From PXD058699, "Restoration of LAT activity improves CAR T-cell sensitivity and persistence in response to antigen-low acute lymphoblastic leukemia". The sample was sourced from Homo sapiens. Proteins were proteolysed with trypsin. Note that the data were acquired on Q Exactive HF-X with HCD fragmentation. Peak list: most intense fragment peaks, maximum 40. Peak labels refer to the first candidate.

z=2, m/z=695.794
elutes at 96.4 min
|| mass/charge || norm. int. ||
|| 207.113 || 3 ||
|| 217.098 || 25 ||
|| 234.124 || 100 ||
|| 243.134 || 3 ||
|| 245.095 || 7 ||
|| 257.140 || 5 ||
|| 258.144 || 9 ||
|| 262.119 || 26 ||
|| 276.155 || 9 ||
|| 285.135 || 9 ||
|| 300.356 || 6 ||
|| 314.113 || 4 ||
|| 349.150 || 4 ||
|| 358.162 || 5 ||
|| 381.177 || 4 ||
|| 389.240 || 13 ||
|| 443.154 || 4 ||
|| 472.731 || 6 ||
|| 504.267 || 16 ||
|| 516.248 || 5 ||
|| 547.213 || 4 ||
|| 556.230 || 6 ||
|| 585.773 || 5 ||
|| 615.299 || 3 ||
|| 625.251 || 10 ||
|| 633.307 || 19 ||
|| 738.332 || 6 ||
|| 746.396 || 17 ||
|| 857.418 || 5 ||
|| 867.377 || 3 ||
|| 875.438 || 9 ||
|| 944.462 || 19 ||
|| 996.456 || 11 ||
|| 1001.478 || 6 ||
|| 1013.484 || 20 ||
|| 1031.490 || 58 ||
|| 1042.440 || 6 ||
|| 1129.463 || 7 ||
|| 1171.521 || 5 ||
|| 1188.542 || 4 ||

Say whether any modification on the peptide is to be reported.
Yes: phosphorylation on S4.

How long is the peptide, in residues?
A total of 11 residues.

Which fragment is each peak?
y2 +EK 276.155 | y3 +L 389.240 | y4 +D 504.267 | y5 +E 633.307 | y6 +I 746.396 | y7 +E 875.438 | y8 +S(+79.97) 1042.440 | y9 +S 1129.463 | b2 +NF 262.119 | b3 +S 349.150 | y2-H2O 258.144 | y5-H2O 615.299 | y7-H2O 857.418 | y8-H3PO4 944.462 | y8-H3PO4^2 472.731 | y9-H3PO4 1031.490 | y9-H3PO4^2 516.248 | y9-H2O^2 556.230 | b2-NH3 245.095 | b5-H3PO4 547.213 | a2 234.124 | int(EI) 243.134 | int(IED) 358.162

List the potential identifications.
NFSS(+79.97)EIEDLEK, 99%

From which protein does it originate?
Mesoderm induction early response protein 3 (MIER3, Q7Z3K6), residues 50 to 60.

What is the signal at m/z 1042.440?
m/z 1042.440 is identified as y8, representing the last 8 residues (SEIEDLEK), charge 1+.

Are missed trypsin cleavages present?
No.